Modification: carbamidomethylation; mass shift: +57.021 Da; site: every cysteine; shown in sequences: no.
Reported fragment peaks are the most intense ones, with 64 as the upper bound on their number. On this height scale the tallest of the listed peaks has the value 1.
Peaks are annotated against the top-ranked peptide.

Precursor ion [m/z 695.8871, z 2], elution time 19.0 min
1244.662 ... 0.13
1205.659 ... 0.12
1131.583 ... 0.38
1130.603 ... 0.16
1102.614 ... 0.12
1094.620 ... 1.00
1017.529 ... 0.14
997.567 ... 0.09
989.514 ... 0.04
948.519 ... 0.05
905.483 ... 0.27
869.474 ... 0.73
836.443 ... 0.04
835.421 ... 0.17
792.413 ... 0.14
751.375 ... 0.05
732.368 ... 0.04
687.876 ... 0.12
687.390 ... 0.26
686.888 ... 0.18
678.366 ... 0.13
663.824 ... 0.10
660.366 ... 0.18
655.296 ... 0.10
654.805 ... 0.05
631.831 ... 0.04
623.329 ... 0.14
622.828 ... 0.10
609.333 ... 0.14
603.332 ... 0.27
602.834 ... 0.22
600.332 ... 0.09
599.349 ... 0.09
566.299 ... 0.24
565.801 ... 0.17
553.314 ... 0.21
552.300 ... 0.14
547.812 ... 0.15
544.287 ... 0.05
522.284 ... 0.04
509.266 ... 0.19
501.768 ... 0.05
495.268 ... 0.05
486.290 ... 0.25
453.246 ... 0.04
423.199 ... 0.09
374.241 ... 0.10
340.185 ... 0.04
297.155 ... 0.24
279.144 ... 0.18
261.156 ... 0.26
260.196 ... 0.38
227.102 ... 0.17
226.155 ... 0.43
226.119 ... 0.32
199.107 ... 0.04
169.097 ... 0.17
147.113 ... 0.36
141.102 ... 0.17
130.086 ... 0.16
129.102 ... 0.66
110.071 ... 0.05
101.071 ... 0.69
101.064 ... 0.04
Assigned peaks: 147.113 y1 | 260.196 y2 | 486.290 y4 | 600.332 y5 | 869.474 y8 | 997.567 y9 | 1094.620 y10 | 547.812 y10^2+ | 660.366 y12^2+ | 169.097 b2 | 297.155 b3 | 905.483 b9 | 453.246 b9^2+ | 501.768 b10^2+ | 1131.583 b11 | 566.299 b11^2+ | 1244.662 b12 | 622.828 b12^2+ | 129.102 y1-H2O | 130.086 y1-NH3 | 1205.659 y11-NH3 | 602.834 y11-H2O^2+ | 603.332 y11-NH3^2+ | 279.144 b3-H2O | 141.102 a2 | 686.888 p-H2O^2+ | 199.107 internal PT | 226.119 internal PQ | 226.155 internal PK | 227.102 internal PE | 340.185 internal PEI | 609.333 internal PKPTAN | 101.071 imm Q | 623.329 b12^2+ isotope | 687.390 p-H2O^2+ isotope
Putative IDs:
- APQPKPTANPEIK (0.99)
Formula: C62H103N17O19; Cleavages seen: 10 of 12; From protein: Aldehyde dehydrogenase domain-containing protein (100119724, A0A7M7QAD0); Organism: Nasonia vitripennis; Observed mass: 1389.760 Da; Residues the ladder does not order: P6-A8

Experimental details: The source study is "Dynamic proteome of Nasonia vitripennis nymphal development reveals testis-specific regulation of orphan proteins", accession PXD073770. The sample was sourced from Nasonia vitripennis. Digestion: trypsin. Spectra from Q Exactive HF.